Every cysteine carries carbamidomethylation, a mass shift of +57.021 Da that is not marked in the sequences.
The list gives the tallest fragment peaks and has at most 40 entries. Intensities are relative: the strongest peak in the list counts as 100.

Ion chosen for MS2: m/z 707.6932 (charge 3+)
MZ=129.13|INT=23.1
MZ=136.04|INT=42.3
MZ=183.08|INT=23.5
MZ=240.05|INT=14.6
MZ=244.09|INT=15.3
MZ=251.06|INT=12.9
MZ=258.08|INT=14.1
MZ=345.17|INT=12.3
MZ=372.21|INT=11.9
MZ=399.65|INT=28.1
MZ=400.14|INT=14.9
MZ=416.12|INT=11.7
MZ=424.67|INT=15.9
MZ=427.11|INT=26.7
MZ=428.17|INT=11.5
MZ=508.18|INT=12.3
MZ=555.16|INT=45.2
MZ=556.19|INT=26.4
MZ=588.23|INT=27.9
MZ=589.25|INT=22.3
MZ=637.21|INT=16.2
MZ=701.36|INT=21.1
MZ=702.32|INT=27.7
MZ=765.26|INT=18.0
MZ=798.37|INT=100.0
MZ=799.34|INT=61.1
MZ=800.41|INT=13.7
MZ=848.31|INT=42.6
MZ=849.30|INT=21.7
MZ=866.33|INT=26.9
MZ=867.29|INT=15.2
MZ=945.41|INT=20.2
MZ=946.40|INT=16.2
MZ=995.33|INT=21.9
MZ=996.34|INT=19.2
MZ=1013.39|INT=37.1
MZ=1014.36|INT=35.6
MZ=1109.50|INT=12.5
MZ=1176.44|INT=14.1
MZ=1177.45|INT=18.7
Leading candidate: IHEQEQTFYFPLSEKPK (prob. 0.99)
Mods: none | Chemical formula: C99H145N23O29 | Calculated mass: 2120.0579 Da | Mass error: -0.0 ppm | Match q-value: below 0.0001 | From protein: Aminopeptidase N (Tery_0295, Q119P9) | Position in protein: 520-536 | Species: Trichodesmium erythraeum | Observed mass: 2120.058 Da | Stretches of unproven order: I1-H2, E3-Q4, S13-E14, P16-K17
Peak annotations:
MZ=129.13|INT=23.1 <?>
MZ=136.04|INT=42.3 <imm Y>
MZ=183.08|INT=23.5 <?>
MZ=240.05|INT=14.6 <?>
MZ=244.09|INT=15.3 <y2>
MZ=251.06|INT=12.9 <b2>
MZ=258.08|INT=14.1 <?>
MZ=345.17|INT=12.3 <?>
MZ=372.21|INT=11.9 <y3>
MZ=399.65|INT=28.1 <y7²⁺>
MZ=400.14|INT=14.9 <?>
MZ=416.12|INT=11.7 <?>
MZ=424.67|INT=15.9 <?>
MZ=427.11|INT=26.7 <?>
MZ=428.17|INT=11.5 <?>
MZ=508.18|INT=12.3 <b4>
MZ=555.16|INT=45.2 <y9²⁺>
MZ=556.19|INT=26.4 <?>
MZ=588.23|INT=27.9 <y5>
MZ=589.25|INT=22.3 <?>
MZ=637.21|INT=16.2 <b5>
MZ=701.36|INT=21.1 <y6>
MZ=702.32|INT=27.7 <?>
MZ=765.26|INT=18.0 <b6>
MZ=798.37|INT=100.0 <y7>
MZ=799.34|INT=61.1 <y7 13C>
MZ=800.41|INT=13.7 <?>
MZ=848.31|INT=42.6 <b7-H2O>
MZ=849.30|INT=21.7 <?>
MZ=866.33|INT=26.9 <b7>
MZ=867.29|INT=15.2 <b7 13C>
MZ=945.41|INT=20.2 <y8>
MZ=946.40|INT=16.2 <?>
MZ=995.33|INT=21.9 <b8-H2O or y16-H2O²⁺>
MZ=996.34|INT=19.2 <?>
MZ=1013.39|INT=37.1 <b8>
MZ=1014.36|INT=35.6 <?>
MZ=1109.50|INT=12.5 <?>
MZ=1176.44|INT=14.1 <b9>
MZ=1177.45|INT=18.7 <?>

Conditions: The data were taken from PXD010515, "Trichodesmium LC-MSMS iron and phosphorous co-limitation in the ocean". This one is from Trichodesmium erythraeum IMS101. Sample details: strain: IMS101. Proteins were subjected to digestion with trypsin. The mass spectrometer was Orbitrap Fusion. Low-resolution MS/MS; allow 0.5 m/z on fragment masses.